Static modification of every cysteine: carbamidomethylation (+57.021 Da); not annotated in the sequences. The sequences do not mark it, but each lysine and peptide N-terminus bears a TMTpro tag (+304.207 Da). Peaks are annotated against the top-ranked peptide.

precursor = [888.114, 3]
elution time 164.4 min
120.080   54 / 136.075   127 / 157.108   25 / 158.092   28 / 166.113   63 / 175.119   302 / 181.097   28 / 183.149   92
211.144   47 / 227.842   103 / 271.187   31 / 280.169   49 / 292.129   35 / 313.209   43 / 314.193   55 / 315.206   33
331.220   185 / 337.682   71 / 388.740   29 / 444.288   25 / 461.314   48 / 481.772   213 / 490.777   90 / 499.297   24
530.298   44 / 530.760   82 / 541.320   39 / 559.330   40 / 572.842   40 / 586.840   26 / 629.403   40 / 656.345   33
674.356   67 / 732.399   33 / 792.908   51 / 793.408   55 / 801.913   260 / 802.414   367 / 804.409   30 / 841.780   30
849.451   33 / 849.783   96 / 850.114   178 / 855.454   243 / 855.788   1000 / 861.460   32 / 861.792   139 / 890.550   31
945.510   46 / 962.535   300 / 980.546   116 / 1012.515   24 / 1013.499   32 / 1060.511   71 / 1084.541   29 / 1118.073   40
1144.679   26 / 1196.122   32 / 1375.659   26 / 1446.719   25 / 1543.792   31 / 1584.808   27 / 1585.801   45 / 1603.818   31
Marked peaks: 120.080 imm. F, 136.075 imm. Y, 157.108 y1-H2O, 158.092 y1-NH3, 166.113 y2 2+, 175.119 y1, 183.149 int. PI-CO, 211.144 int. PI, 280.169 y4 2+, 292.129 int. YQ, 313.209 y2-H2O, 314.193 y2-NH3, 315.206 b3-H3PO4 2+, 331.220 y2, 337.682 y5 2+, 388.740 b4-H3PO4 2+, 461.314 b1, 481.772 b6-H3PO4 2+, 530.298 b7-H3PO4 2+, 530.760 b6 2+, 541.320 y4-H2O, 559.330 y4, 586.840 b8-H3PO4 2+, 629.403 b3-H3PO4, 656.345 y5-H2O, 674.356 y5, 732.399 b10-H3PO4 2+, 792.908 y14-H2O 2+, 793.408 y14-H2O 2+ iso1, 801.913 y14 2+, 802.414 y14 2+ iso1, 855.454 parent-H3PO4 3+, 962.535 b6-H3PO4, 1012.515 y9-H2O, 1013.499 y9-NH3, 1060.511 b6, 1084.541 y10-NH3, 1375.659 y12-NH3, 1584.808 y14-H2O, 1585.801 y14-NH3
Best candidate: RVS[Phospho]FADPIYQAGLADDIDRR
Estimated probability: 0.99
Modifications: phosphorylation on S3
Elemental formula: C107[13C]7H182N31[15N]2O38P
Monoisotopic mass: 2661.3237 Da
Intensity explained: 60%
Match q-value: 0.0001
Source protein: Telomere-associated protein RIF1 (RIF1, Q5UIP0)
Measured neutral mass: 2661.320 Da
Stretches of unproven order: V2-D6, P7-D15, I17-D18

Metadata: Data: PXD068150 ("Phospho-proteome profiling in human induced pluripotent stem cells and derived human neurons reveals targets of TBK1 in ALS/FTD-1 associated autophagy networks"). The origin of the sample is Homo sapiens. Cell pellets lysed in guanidine HCl, reduced, alkylated, LysC/trypsin digested, TMTpro 18-plex labelled and pooled; TiO2 phosphopeptide enrichment with flow-through kept; high-pH reversed-phase fractionation; Orbitrap LC-MS/MS with HCD MS2. Protein cleavage by trypsin. Fragmentation mode: HCD.